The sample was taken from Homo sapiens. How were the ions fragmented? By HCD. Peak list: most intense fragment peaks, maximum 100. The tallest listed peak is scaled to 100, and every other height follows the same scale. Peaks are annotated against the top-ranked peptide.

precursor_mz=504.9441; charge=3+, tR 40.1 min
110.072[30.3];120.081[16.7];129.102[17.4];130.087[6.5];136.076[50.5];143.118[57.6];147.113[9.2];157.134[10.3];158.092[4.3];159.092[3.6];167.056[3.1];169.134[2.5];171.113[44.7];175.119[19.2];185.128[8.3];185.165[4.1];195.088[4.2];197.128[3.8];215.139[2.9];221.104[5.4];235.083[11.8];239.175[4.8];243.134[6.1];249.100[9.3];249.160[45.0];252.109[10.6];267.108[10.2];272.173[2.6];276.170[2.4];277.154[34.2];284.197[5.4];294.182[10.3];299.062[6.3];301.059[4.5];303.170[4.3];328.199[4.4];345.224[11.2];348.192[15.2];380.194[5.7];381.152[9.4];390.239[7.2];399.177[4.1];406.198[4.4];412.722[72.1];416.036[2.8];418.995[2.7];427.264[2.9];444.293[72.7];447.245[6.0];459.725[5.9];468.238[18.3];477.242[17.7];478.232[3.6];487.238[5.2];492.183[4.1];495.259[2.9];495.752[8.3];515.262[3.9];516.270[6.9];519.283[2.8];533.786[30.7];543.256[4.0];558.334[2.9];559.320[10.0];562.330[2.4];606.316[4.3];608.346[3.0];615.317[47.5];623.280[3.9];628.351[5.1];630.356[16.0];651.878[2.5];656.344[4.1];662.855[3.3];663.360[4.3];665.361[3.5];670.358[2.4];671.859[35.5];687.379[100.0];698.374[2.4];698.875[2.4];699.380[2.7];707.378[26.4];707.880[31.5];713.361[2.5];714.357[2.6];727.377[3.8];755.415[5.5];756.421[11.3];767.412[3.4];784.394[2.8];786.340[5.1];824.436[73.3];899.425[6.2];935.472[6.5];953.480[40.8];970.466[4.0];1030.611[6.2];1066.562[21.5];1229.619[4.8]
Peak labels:
m/z 110.072: H immonium
m/z 136.076: Y immonium
m/z 143.118: a2
m/z 157.134: int AL-CO
m/z 158.092: y1-NH3
m/z 171.113: b2
m/z 175.119: y1
m/z 185.128: int AL
m/z 195.088: int HG
m/z 215.139: int LE-CO
m/z 243.134: int LE
m/z 249.100: int EH-H2O
m/z 249.160: int LY-CO
m/z 267.108: int EH
m/z 277.154: int LY
m/z 284.197: b3
m/z 328.199: y3-NH3
m/z 345.224: y3
m/z 348.192: int ALY
m/z 380.194: int LEH
m/z 381.152: int HGAD
m/z 390.239: int LYL
m/z 406.198: int YLE
m/z 412.722: y8²⁺
m/z 427.264: y4-NH3
m/z 444.293: y4
m/z 468.238: y9-H2O²⁺
m/z 477.242: y9²⁺
m/z 519.283: int LYLE
m/z 533.786: y10²⁺
m/z 543.256: int YLEH
m/z 559.320: y5
m/z 606.316: y11-H2O²⁺
m/z 615.317: y11²⁺
m/z 630.356: y6
m/z 662.855: y12-H2O²⁺
m/z 663.360: y12-H2O²⁺+i
m/z 670.358: y7-NH3
m/z 671.859: y12²⁺
m/z 687.379: y7
m/z 698.374: y13-H2O²⁺
m/z 698.875: y13-H2O²⁺+i
m/z 699.380: y13-H2O²⁺+2i
m/z 707.378: y13²⁺
m/z 707.880: y13²⁺+i
m/z 824.436: y8
m/z 935.472: y9-H2O
m/z 953.480: y9
m/z 1066.562: y10
m/z 1229.619: y11
ID: VALYLEHGADVGLR [99%]
Modifications: none
Precursor mass error: +0.6 ppm
Source protein: Ankyrin repeat and SOCS box protein 16 (ASB16, Q96NS5)
Position in protein: 226-239
Neutral mass: 1511.810 Da